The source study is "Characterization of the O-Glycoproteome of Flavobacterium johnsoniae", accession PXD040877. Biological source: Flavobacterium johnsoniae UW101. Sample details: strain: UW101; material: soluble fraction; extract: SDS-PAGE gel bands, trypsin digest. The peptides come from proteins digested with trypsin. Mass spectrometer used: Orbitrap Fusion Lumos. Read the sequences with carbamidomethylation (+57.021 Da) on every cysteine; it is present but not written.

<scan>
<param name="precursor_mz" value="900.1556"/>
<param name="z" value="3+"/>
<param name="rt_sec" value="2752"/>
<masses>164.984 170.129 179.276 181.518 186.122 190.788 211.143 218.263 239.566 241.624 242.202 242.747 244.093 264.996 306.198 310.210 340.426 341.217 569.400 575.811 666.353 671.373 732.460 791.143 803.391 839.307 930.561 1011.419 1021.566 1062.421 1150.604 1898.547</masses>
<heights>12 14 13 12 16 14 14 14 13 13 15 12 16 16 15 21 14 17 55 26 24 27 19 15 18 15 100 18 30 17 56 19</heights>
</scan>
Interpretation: INISHTILEEIGDAYVPTYPLVIK [90%]
Mods: none | Molecular formula: C126H200N28O37 | Calculated mass: 2697.4629 Da | Intensity explained: 58% | Bond coverage: 7 of 23 | From protein: RDD domain containing protein (Fjoh_2233, A5FHQ7) | Neutral mass: 2697.445 Da | Order taken from the database: I1-I3, S4-T6, I7-E9, I11-V16, P17-T18, P20-K24
Fragment ions: 930.56 y8, 1150.60 b10, 569.40 y5, 1021.57 b9, 671.37 internal PTYPLV, 575.81 b10++, 666.35 b6, 310.21 internal PLV, 732.46 y6, 341.22 b3, 244.09 internal GDA, 211.14 internal PL